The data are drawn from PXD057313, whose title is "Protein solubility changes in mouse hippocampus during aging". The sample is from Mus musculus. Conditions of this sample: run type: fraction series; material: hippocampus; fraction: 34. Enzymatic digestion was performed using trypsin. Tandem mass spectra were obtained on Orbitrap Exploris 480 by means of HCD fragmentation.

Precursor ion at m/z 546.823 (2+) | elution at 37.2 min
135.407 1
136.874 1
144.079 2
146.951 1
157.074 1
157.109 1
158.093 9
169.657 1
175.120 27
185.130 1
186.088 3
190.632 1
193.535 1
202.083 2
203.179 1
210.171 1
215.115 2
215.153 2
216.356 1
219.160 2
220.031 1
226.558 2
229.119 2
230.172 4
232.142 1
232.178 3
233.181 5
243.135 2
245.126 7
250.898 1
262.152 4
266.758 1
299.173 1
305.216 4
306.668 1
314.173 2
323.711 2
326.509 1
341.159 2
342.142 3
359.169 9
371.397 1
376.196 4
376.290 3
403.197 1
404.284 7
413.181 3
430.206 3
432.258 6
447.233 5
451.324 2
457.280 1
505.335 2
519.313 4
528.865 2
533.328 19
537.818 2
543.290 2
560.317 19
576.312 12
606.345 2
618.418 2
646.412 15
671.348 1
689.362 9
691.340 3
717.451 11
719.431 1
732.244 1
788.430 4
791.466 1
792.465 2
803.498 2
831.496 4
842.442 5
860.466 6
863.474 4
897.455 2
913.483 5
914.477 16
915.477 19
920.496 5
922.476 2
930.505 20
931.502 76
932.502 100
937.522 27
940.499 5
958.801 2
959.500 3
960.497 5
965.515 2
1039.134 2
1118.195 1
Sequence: (tmtpro)-VEIANSR 99%
Theoretical neutral mass: 1091.6260 Da
Share of listed intensity explained: 30%
Bonds covered: 6 of 6
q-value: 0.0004
Protein match: Junctophilin-1 (Jph1, Q9ET80)
Residues: 374-380
Species: Mus musculus
Neutral mass: 1091.631 Da
Peaks accounted for: y1 at 175.120 | b2 at 533.328 | y5 at 560.317 | b3 at 646.412 | b4 at 717.451 | y1-NH3 at 158.093 | y6 at 689.362 | y3-NH3 at 359.169 | b1 at 404.284 | y2-NH3 at 245.126 | y4 at 447.233 | b5 at 831.496 | intact tag at 305.216 | y3 at 376.196 | y2 at 262.152 | a1 at 376.290 | y4-NH3 at 430.206 | a3 at 618.418 | a2 at 505.335 | y4-H2O++ at 215.115 | y5-NH3 at 543.290 | a5 at 803.498 | int(EIA) at 314.173 | precursor-H2O++ at 537.818 | int(IAN) at 299.173 | y6-H2O at 671.348 | y1-H2O at 157.109
Probably mixed in: (tmtpro)-VDSIGSGR, charge 2, m/z 547.81; its peaks: y2 at 232.142 | b2 at 519.313 | y6 at 576.312 | b3 at 606.345 | y7 at 691.340 | b4 at 719.431